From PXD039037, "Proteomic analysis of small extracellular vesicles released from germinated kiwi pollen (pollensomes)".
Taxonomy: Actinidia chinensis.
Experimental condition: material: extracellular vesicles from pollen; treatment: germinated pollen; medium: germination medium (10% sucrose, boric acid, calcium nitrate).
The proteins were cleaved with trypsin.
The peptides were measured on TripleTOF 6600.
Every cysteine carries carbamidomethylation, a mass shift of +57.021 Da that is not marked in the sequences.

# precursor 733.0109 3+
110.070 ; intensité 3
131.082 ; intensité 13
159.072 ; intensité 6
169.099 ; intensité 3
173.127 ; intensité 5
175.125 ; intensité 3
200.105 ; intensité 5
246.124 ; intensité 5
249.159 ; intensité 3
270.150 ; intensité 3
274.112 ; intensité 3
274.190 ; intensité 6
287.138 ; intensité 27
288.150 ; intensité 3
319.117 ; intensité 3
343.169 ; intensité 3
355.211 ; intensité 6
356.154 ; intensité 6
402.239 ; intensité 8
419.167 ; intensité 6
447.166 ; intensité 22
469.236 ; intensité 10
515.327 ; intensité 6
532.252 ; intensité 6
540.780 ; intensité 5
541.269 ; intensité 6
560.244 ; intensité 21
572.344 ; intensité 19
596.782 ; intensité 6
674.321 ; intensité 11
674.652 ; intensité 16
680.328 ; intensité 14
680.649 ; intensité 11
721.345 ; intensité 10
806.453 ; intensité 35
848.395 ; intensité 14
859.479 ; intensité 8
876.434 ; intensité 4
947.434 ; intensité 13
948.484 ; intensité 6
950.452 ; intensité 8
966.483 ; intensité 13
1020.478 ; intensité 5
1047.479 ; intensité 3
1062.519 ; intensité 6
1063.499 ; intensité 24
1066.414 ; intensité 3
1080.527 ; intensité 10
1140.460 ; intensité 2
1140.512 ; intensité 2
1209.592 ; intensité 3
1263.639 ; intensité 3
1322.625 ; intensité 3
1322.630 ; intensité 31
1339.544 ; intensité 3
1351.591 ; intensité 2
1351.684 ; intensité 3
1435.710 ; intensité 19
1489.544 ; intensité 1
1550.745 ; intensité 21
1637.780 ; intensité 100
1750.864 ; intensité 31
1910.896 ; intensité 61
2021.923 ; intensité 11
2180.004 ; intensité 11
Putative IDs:
1) SAQCLSDLNQNCPHGLQVR (0.99)
Mass error: -2.5 ppm | Explained intensity: 69% | Bonds covered: 14 of 18 | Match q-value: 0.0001 | Protein match: Thaumatin-like protein (CEY00_Acc17098, A0A2R6QKS5) | Protein positions: 148-166 | Species: Actinidia chinensis
Ion assignments:
1637.780	y14
1910.896	y16
806.453	y7
1322.630	y11
1750.864	y15
287.138	b3
1063.499	y9-NH3
447.166	b4
560.244	b5
1550.745	y13
572.344	y5
1435.710	y12
131.082	a2
947.434	y16-NH3(2+)
966.483	y8
2021.923	y17-NH3
1080.527	y9
402.239	y3
419.167	a4
274.190	y2
355.211	y6(2+)
515.327	y4
532.252	y9-NH3(2+)
540.780	y9(2+)
110.070	immonium H